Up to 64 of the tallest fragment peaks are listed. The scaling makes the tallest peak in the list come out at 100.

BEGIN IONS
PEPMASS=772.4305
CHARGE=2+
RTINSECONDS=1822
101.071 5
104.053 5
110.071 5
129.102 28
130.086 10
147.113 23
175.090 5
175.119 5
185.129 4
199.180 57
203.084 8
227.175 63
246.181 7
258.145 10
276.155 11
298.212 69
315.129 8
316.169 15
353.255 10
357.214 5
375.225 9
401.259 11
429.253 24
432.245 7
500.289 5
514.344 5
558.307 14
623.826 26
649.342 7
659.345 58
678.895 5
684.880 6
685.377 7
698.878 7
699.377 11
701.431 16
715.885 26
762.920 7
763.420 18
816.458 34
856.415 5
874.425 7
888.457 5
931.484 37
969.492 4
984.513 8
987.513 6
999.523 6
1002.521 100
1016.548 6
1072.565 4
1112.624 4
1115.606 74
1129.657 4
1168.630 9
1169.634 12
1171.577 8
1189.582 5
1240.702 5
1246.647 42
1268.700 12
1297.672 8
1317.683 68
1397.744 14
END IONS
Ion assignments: 104.05: M immonium | 129.10: y1-H2O+ | 130.09: y1-NH3+ | 147.11: y1+ | 175.09: AM-CO internal | 185.13: LA internal | 199.18: a2+ | 203.08: AM internal | 227.18: b2+ | 258.15: y2-H2O+ | 276.16: y2+ | 298.21: b3+ | 316.17: LAM internal | 357.21: y3-H2O+ | 375.23: y3+ | 401.26: a4+ | 429.25: b4+ | 432.25: y4+ | 558.31: y10++ | 623.83: y11++ | 659.35: y12++ | 699.38: b13++ | 701.43: y6+ | 715.89: y13++ | 763.42: prec-H2O++ | 816.46: y7+ | 931.48: y8+ | 984.51: y9-H2O+ | 999.52: b9+ | 1002.52: y9+ | 1115.61: y10+ | 1169.63: b11+ | 1240.70: a12+ | 1246.65: y11+ | 1268.70: b12+ | 1317.68: y12+ | 1397.74: b13+
Putative IDs:
  LLAMLADDRLGVEK [secure]
Modified residues: none; Elemental formula: C67H118N18O21S; Explained intensity: 85%; Backbone bonds with an ion: 13 of 13; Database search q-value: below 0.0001; Protein's organism: Akkermansia muciniphila

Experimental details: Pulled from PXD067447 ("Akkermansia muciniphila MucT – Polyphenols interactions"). The sample was prepared from Akkermansia muciniphila ATCC BAA-835. Conditions of this sample: strain: MucT (ATCC BAA-835); material: cells; medium: basal medium; treatment: vehicle control; time: 21 h. The sample was digested using trypsin. Measured on Orbitrap Exploris 480 (HCD).